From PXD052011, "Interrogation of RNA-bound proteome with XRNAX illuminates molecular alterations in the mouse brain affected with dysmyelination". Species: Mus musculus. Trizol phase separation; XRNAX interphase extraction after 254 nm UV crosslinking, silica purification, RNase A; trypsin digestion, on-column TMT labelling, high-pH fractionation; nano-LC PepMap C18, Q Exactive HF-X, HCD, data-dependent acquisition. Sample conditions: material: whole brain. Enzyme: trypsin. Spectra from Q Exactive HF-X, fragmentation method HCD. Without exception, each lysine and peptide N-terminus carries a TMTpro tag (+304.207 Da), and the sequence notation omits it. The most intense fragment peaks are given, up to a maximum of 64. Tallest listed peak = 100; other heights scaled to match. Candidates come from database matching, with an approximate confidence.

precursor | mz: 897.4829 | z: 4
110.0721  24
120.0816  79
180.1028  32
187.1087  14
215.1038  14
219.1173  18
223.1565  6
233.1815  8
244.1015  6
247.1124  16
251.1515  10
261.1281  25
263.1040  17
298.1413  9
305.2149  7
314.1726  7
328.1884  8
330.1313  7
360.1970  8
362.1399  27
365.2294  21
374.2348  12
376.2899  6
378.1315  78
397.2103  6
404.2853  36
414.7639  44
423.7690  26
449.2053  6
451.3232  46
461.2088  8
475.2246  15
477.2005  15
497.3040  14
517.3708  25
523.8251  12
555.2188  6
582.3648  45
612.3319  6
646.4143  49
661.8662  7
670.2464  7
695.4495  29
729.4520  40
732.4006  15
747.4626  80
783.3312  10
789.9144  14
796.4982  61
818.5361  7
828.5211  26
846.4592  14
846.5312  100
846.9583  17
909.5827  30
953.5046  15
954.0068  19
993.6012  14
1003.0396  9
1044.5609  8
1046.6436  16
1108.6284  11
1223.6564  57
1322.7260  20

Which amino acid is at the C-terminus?
K = lysine.

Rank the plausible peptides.
VLETVFDDVIM[Oxidation]VDVLDSGDSAHLTLMK
How sure: 99%

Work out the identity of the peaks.
y1 = 451.3232 | y2 = 582.3648 | y3 = 695.4495 | y4 = 796.4982 | y5 = 909.5827 | y6 = 1046.6436 | y6++ = 523.8251 | y11++ = 732.4006 | y12++ = 789.9144 | y13++ = 846.4592 | y15++ = 953.5046 | y16++ = 1003.0396 | b1 = 404.2853 | b2 = 517.3708 | b3 = 646.4143 | b4 = 747.4626 | b5 = 846.5312 | b6 = 993.6012 | b7 = 1108.6284 | b8 = 1223.6564 | b9 = 1322.7260 | b4-H2O = 729.4520 | b5-H2O = 828.5211 | a1 = 376.2899 | a5 = 818.5361 | DV-CO internal = 187.1087 | DV internal = 215.1038 | M[Oxidation]V-CO internal = 219.1173 | HL-CO internal = 223.1565 | M[Oxidation]V internal = 247.1124 | HL internal = 251.1515 | IM[Oxidation] internal = 261.1281 | FD internal = 263.1040 | VDV internal = 314.1726 | DVI internal = 328.1884 | DDV internal = 330.1313 | VIM[Oxidation] internal = 360.1970 | M[Oxidation]VD internal = 362.1399 | FDD internal = 378.1315 | M[Oxidation]VDV internal = 461.2088 | DVIM[Oxidation] internal = 475.2246 | VFDD internal = 477.2005 | Imm-H = 110.0721 | Imm-F = 120.0816 | tag ion = 305.2149 | y13++ M+1 = 846.9583 | y15++ M+1 = 954.0068

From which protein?
Glycogenin-1 (Gyg1, Q9R062), residues 50 to 76.

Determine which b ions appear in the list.
b1, b2, b3, b4, b5, b6, b7, b8 and b9.

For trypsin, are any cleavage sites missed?
No missed cleavages.

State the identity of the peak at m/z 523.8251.
The ion observed at m/z 523.8251 is y6++. It represents the last 6 residues (HLTLMK), charge 2+.